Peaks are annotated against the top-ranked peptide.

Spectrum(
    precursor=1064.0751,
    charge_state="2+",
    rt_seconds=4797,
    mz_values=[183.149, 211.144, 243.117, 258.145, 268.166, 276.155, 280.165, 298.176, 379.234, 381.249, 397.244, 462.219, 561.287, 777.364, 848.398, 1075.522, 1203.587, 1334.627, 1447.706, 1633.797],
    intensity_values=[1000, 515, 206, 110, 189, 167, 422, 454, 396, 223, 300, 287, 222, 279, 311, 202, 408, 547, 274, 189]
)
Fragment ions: 276.155 y2, 462.219 y4, 561.287 y5, 777.364 y7, 848.398 y8, 1075.522 y10, 1203.587 y12, 1334.627 y13, 1447.706 y14, 1633.797 y16, 381.249 b4, 258.145 y2-H2O, 183.149 IP-CO internal, 211.144 IP internal, 268.166 GIP internal, 280.165 PIS-H2O internal, 298.176 PIS internal, 397.244 PISV internal
Peptide matches:
1) LGIPISVLMGANIASEVADEK (very strong)
Modified residues: none; Elemental formula: C93H159N23O31S; Monoisotopic mass: 2126.1293 Da; Precursor error: +3.0 ppm; Matched intensity: 91%; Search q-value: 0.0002; Protein: Glycerol-3-phosphate dehydrogenase [NAD(+)] (GPD1, A0A3Q2HV72)

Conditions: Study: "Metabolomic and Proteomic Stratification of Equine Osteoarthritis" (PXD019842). Organism of origin: Equus caballus. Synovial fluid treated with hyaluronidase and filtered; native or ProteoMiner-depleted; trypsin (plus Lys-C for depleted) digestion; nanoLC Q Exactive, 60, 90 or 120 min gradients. Experimental condition: material: synovial fluid; extract: ProteoMiner depleted. The proteins underwent trypsin digestion. Instrument = Q Exactive.